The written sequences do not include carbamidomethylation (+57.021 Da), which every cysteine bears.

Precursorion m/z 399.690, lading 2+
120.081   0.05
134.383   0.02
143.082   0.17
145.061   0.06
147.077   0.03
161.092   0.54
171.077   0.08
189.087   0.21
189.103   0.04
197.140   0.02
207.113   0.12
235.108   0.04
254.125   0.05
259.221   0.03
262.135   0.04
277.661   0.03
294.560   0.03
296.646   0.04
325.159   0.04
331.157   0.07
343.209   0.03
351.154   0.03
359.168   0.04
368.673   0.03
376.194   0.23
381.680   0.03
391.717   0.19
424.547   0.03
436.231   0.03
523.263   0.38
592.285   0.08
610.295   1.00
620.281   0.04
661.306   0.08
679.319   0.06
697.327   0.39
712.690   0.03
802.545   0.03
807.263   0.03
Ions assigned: 376.194 y3; 610.295 y5; 697.327 y6; 189.087 b2; 359.168 y3-NH3; 592.285 y5-H2O; 296.646 y5-H2O++; 679.319 y6-H2O; 171.077 b2-H2O; 161.092 a2; 207.113 int AY-CO; 235.108 int AY
Peptide candidates:
- TSAYSRN: strong, 95%
Molecular formula: C32H51N11O13; Intensity explained: 63%; Neutral mass: 797.365 Da; Order taken from the database: A3-Y4, S5-N7

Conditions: Cleaved with Asp-N. Fragment spectra were generated by HCD and measured on Orbitrap Exploris 480.